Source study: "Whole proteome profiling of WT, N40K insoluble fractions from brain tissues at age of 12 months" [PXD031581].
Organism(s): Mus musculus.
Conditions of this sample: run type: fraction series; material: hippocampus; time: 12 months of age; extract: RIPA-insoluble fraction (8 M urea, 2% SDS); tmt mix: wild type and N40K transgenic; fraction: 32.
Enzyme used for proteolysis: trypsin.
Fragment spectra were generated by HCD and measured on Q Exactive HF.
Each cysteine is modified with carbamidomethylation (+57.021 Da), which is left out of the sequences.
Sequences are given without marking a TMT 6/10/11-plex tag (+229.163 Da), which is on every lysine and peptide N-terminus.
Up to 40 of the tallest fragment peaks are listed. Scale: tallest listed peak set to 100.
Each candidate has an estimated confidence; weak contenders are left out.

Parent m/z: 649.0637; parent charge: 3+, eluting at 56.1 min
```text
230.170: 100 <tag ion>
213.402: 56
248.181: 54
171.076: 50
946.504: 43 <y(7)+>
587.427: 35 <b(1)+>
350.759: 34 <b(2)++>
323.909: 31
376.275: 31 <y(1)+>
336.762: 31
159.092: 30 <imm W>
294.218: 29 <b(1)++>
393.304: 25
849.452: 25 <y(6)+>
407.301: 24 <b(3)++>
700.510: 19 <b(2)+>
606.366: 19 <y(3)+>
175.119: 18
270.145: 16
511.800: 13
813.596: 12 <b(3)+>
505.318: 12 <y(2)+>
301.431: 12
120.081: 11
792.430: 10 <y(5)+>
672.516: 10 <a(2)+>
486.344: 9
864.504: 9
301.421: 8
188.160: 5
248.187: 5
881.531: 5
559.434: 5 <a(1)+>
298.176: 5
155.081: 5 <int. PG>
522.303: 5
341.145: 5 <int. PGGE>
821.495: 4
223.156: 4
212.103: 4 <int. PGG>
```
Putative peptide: KIIWPGGETEK (0.99)
Modified residues: only the fixed ones
Calculated mass: 1944.1653 Da
Explained intensity: 55%
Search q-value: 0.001
Protein's organism: Mus musculus
Order not fixed by the main ion series: G7-E8